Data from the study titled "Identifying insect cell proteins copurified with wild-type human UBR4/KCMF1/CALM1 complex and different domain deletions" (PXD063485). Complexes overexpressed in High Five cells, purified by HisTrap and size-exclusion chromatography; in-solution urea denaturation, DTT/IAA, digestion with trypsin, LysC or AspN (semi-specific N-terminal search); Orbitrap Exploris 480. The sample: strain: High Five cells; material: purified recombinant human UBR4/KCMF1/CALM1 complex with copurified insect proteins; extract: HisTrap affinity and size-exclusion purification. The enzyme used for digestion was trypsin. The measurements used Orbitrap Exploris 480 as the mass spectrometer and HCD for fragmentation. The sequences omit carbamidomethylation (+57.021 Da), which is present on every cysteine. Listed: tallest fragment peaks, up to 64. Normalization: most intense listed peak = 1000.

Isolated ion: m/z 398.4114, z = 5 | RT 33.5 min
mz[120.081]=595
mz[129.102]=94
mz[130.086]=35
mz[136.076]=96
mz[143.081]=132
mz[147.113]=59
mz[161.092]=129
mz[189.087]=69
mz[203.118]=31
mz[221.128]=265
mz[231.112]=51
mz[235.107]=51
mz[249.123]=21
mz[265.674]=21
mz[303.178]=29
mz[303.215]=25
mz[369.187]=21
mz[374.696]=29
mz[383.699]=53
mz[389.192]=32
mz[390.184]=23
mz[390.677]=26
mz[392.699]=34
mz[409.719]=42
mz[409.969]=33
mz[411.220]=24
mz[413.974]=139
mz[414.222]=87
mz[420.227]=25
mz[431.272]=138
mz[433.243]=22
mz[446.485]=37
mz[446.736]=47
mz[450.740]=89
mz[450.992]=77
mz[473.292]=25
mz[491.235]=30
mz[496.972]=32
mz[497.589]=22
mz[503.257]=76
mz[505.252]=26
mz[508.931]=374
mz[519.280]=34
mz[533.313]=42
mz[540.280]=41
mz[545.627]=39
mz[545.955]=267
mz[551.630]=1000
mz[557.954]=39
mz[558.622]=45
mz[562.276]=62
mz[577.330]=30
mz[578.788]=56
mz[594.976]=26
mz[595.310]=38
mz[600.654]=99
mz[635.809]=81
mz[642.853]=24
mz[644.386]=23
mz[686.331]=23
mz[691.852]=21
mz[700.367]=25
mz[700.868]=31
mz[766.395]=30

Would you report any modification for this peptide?
No.

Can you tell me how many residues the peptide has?
A total of 16 residues.

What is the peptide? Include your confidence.
STFPRDMQRPQNVQRK (99%)

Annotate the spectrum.
120.081,immonium F
129.102,y1-18
130.086,y1-17
147.113,y1
161.092,a2
189.087,b2
221.128,int TF-28
231.112,int TF-18
249.123,int TF
265.674,y4(2+)
303.215,y2
369.187,int PRD
431.272,y3
519.280,y12(3+)
551.630,y13(3+)
577.330,y9(2+)
600.654,y14(3+)
642.853,y10(2+)
644.386,y5
686.331,b6-18
691.852,y11-17(2+)
700.367,y11(2+)
700.868,y11(2+)+i

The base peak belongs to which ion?
The m/z 551.630 peak is y13(3+), meaning the last 13 residues (PRDMQRPQNVQRK), charge 3+.

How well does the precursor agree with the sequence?
Taking 398.4107 as the calculated m/z, the error equals +1.8 ppm.

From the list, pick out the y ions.
y1, y2, y3, y4, y5, y9, y10, y11, y12, y13 and y14.